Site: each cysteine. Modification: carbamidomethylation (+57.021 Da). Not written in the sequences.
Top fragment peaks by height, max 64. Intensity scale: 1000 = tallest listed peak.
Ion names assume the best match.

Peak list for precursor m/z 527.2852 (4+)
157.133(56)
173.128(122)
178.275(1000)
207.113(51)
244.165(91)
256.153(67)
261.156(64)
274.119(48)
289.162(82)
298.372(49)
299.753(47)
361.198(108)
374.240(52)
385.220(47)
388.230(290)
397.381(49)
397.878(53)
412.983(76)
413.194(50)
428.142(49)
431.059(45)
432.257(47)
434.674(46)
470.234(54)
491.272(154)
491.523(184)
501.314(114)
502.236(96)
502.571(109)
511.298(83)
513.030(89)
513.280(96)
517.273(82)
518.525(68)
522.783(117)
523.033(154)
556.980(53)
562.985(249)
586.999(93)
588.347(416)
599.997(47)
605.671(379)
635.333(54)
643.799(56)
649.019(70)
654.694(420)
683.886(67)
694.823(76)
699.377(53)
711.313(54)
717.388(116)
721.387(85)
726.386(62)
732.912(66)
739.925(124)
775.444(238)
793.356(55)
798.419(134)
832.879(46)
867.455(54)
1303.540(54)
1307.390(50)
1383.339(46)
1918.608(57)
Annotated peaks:
y2 261.156
y3 374.240
y4 511.298
y4^2+ 256.153
y13^2+ 739.925
y14^2+ 775.444
y15^3+ 562.985
y17^3+ 605.671
y18^3+ 654.694
y18^4+ 491.272
y19^4+ 513.030
b16^2+ 798.419
b3-H2O 274.119
prec-H2O^4+ 522.783
prec-NH3^4+ 523.033
internal FGAH 413.194
y18^4+ isotope 491.523
y19^4+ isotope 513.280
Peptide: GSFGAHALSPRTLTAQHLNK
How sure: 90%
PTMs: none
Monoisotopic mass: 2105.1130 Da
Precursor mass error: -0.6 ppm
Share of listed intensity explained: 37%
Cleavages seen: 9 of 19
Protein match: DNA replication licensing factor MCM3 (MCM3, P24279)
Organism: Saccharomyces cerevisiae

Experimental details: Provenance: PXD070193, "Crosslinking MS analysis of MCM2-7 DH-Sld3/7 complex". Sample species: Saccharomyces cerevisiae. Sample conditions: run type: fraction series; material: purified MCM2-7 double hexamer-Sld3/Sld7 protein complex; treatment: BS3 crosslinking; dose: 5 mM BS3; extract: tryptic peptides, size exclusion enriched crosslinked peptides; fraction: SEC fraction 9. Digestion protease: trypsin. These spectra were measured on Orbitrap Fusion Lumos.